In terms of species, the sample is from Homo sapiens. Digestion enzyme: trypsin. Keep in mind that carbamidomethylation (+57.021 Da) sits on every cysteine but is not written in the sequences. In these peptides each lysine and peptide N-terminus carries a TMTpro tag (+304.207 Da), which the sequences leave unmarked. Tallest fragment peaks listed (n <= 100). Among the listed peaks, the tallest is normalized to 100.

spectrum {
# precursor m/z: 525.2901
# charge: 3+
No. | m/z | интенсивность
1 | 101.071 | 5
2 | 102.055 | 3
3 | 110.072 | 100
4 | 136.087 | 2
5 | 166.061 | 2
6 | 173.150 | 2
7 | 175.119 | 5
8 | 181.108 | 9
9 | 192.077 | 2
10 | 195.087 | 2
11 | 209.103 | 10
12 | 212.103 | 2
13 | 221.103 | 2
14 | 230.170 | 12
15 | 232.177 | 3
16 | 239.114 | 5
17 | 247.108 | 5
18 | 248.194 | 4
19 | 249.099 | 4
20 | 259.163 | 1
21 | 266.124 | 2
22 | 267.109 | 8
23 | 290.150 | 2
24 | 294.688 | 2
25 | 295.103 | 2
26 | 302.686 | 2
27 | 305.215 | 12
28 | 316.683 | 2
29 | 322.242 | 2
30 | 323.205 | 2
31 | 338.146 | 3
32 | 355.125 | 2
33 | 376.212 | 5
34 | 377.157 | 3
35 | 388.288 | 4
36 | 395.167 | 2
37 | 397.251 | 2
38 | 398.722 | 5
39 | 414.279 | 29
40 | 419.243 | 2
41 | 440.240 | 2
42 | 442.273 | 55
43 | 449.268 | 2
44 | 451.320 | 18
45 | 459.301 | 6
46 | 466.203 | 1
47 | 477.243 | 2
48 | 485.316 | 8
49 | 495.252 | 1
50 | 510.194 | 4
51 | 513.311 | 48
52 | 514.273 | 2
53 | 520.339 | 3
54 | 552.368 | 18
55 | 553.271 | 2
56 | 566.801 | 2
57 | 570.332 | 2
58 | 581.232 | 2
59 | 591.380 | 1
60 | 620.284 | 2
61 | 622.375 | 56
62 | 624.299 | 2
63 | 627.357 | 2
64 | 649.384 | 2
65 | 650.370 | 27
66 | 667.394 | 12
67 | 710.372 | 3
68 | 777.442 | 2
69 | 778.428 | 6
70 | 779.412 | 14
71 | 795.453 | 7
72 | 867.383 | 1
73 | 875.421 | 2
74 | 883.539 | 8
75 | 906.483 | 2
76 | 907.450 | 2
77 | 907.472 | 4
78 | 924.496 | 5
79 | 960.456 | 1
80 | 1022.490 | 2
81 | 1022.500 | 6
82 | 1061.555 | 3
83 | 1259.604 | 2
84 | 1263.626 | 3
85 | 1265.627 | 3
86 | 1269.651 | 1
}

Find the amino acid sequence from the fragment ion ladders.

The precursor m/z of 525.2901 at charge 3+ translates to a neutral mass of 1572.848 Da.

y series, read from the C-terminus, starting from water plus a proton (19.018):
y1 451.320: +432.302 = K(+304.21)
y2 552.368: +101.048 = T
y3 667.394: +115.026 = D
y4 795.453: +128.059 = Q
y5 924.496: +129.043 = E
y6 1061.555: +137.059 = H
MH+ - last y ion: 512.30 = a gap consistent with A + H, after taking off the terminal +304.21

b ions, from the N-terminus, starting at a proton (1.007):
b1 442.273: +441.266 = H with the terminal +304.21
b2 513.311: +71.038 = A
b3 650.370: +137.059 = H
b4 779.412: +129.042 = E
b5 907.472: +128.060 = Q
b6 1022.500: +115.028 = D
Mass difference, last b ion to MH+ minus H2O: 533.35 = a gap consistent with K(+304.21) + T

The spectrum matches HAHEQDTK, whose calculated mass is 1572.851 Da.

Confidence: very strong, 99%
Peak assignments: imm. Q 101.071 | imm. E 102.055 | imm. H 110.072 | int AH-28 181.108 | int AH 209.103 | int HE-28 239.114 | int HE-18 249.099 | int HE 267.109 | cleaved tag 305.215 | b(3)-18^2+ 316.683 | int AHE 338.146 | int HEQ-18 377.157 | int HEQ 395.167 | a(1) 414.279 | b(1) 442.273 | y(1) 451.320 | int AHEQ 466.203 | a(2) 485.316 | int HEQD 510.194 | b(2) 513.311 | y(2) 552.368 | b(7)-18^2+ 553.271 | y(7)^2+ 566.801 | a(3) 622.375 | y(3)-18 649.384 | b(3) 650.370 | y(3) 667.394 | y(4)-18 777.442 | y(4)-17 778.428 | b(4) 779.412 | y(4) 795.453 | y(5)-18 906.483 | b(5) 907.472 | y(5) 924.496 | b(6) 1022.500 | y(6) 1061.555